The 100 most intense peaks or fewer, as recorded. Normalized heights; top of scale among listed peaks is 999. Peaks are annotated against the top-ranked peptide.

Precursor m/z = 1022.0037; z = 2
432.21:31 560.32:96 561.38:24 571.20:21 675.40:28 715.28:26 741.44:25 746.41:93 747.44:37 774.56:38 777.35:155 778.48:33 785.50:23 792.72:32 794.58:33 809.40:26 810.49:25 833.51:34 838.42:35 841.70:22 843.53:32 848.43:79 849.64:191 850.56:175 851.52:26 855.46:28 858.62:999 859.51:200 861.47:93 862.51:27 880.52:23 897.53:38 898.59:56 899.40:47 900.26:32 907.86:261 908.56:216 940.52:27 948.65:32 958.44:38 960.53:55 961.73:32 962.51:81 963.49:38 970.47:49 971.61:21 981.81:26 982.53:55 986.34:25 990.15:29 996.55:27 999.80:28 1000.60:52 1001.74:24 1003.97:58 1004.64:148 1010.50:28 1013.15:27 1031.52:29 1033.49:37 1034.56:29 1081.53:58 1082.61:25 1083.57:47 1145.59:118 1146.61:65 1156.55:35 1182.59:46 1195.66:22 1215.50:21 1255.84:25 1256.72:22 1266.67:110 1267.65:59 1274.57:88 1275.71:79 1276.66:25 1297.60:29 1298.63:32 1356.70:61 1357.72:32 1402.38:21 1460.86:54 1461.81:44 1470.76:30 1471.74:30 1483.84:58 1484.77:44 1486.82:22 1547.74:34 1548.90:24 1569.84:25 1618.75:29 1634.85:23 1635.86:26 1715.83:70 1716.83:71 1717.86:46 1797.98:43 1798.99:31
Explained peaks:
432.21	y4
560.32	y5
561.38	y5 isotope
675.40	y6
741.44	a7
746.41	y7
747.44	y7 isotope
849.64	y16-H2O 2+
858.62	y16 2+
861.47	y8
862.51	y8 isotope
880.52	b8-H2O
907.86	y17 2+
960.53	y9
961.73	y9 isotope
1031.52	y10
1083.57	b10
1145.59	y11
1146.61	y11 isotope
1182.59	b11
1274.57	y12
1275.71	y12 isotope
1297.60	b12
1547.74	y14
1548.90	y14 isotope
1618.75	y15
1715.83	y16
1716.83	y16 isotope
Proposed peptide: VEVPASWENAVDADKGEVK (99%)
Chemical formula: C89H139N23O32; Calculated monoisotopic mass: 2041.9956 Da; Precursor mass error: -1.4 ppm; Cleavages seen: 13 of 18; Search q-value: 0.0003; From protein: Pyruvate:ferredoxin oxidoreductase (pfo, Q183B6); Species: Clostridioides difficile; Precursor neutral mass: 2041.993 Da; Order taken from the database: V1-E2, S6-W7, G16-K19

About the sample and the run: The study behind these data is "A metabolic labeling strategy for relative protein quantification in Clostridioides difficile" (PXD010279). Sampled organism(s): Clostridioides difficile 630. The study establishes 15N metabolic labeling for relative protein quantification in Clostridioides difficile 630Δerm. Cytosolic proteomes of cells grown in complex medium (BHI) and two minimal media (CDMM, CDCM), harvested in late exponential and early stationary phase in biological triplicates, were spiked with a 15N-labelled heavy standard and compared with label-free quantification (NSAF, LFQ). The digestion used trypsin. Instrument used: LTQ Orbitrap Velos. Fragmentation used: CID. Fragments were measured at unit resolution, so match them within 0.5 m/z.